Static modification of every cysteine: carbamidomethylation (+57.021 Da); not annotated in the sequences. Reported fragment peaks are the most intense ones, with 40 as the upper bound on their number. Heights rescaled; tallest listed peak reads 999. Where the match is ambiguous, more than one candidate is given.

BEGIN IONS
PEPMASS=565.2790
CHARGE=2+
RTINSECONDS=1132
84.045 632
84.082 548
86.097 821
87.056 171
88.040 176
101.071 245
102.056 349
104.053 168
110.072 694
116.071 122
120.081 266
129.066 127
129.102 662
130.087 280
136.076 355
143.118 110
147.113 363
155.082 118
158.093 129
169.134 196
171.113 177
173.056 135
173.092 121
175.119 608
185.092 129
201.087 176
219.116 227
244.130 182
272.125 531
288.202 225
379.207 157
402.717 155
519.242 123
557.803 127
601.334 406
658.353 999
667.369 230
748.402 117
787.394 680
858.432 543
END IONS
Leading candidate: GDVAEGPSEIR, 0.99
PTMs: none
Calculated mass: 1128.5411 Da
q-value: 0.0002
Fragment assignments:
mz,ion
84.05,imm(E-18)
86.10,imm(L/I)
88.04,imm(D)
102.06,imm(E)
143.12,int. VA-28
155.08,int. GP
158.09,y1-17
171.11,int. VA
173.06,b2
173.09,int. AE-28
175.12,y1
185.09,int. PS
201.09,int. AE
244.13,a3
272.13,b3
288.20,y2
601.33,y5
658.35,y6
787.39,y7
858.43,y8

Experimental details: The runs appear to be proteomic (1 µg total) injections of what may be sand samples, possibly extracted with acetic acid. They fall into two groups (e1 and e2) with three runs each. The digesting enzyme was trypsin. Precursor fragmentation: HCD.